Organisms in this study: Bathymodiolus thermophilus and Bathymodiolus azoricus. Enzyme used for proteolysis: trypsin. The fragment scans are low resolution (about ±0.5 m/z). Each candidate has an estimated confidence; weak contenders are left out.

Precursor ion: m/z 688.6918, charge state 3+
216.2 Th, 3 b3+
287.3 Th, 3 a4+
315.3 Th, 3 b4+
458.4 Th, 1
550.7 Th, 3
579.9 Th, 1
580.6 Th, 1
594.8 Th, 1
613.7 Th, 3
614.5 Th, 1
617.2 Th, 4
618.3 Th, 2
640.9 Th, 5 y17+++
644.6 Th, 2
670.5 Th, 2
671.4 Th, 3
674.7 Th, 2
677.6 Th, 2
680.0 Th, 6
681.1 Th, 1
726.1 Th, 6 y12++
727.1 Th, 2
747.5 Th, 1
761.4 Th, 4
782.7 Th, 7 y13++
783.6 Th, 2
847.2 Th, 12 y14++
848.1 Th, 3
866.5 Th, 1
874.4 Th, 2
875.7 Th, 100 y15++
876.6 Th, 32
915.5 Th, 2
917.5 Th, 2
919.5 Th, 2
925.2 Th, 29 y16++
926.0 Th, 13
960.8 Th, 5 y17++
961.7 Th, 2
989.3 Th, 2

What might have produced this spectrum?
- SGAVGELYVIQQSDIDNKK (99%)

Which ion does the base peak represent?
m/z 875.7 is due to y15++, that is, the last 15 residues (GELYVIQQSDIDNKK), charge 2+.